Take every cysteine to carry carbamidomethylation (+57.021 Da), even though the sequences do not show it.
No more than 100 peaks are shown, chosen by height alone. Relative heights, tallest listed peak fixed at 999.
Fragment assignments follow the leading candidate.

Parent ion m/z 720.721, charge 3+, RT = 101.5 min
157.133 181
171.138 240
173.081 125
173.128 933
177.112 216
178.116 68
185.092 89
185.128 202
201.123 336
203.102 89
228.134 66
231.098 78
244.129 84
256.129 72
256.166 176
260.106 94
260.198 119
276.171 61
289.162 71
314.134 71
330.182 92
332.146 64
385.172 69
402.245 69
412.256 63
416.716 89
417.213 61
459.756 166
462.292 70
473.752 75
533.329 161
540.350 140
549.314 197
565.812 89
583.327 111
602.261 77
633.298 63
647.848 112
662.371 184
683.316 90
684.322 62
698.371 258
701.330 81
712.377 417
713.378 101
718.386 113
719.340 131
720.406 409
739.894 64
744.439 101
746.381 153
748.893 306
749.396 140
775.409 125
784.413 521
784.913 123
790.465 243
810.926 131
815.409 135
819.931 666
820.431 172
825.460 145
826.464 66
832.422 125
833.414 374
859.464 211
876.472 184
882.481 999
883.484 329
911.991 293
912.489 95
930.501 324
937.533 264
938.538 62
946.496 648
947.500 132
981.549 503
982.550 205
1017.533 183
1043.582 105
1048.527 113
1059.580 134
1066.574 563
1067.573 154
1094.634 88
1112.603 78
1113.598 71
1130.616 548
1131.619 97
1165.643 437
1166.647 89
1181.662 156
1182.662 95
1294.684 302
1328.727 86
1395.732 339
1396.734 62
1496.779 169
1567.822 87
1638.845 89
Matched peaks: 289.162: y(2) +NR, 402.245: y(3) +L, 549.314: y(4) +F, 712.377: y(5) +Y, 825.460: y(6) +L, 882.481: y(7) +G, 981.549: y(8) +V, 1094.634: y(9) +L, 1181.662: y(10) +S, 1328.727: y(11) +F, 260.106: b(2) +VC, 832.422: b(8), 602.261: b(6)-H2O, 701.330: b(7)-H2O, 713.378: y(5) iso1, 826.464: y(6) iso1, 883.484: y(7) iso1, 982.550: y(8) iso1, 1182.662: y(10) iso1
Candidates, best first: {"VCATTSVLFSLVGLYFLNR": 0.99}
Formula: C100H158N24O27S
Calculated monoisotopic mass: 2159.1449 Da
Intensity explained: 21%
Bond coverage: 11 of 18
Protein: Protein KRTCAP2 homolog (CG31460, Q8INQ7)
Protein positions: 97-115
Taxon: Drosophila melanogaster
Residues the ladder does not order: V1-C2, A3-L8, N18-R19

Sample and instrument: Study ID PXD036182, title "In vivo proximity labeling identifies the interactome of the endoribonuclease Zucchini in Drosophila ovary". Material from Drosophila melanogaster was analysed. Experimental condition: material: ovary; genotype: transgenic Zucchini-TurboID; treatment: bait: Zucchini-TurboID; extract: streptavidin-enriched biotinylated peptides. Enzyme: trypsin. Which instrument and fragmentation? Orbitrap Eclipse and HCD.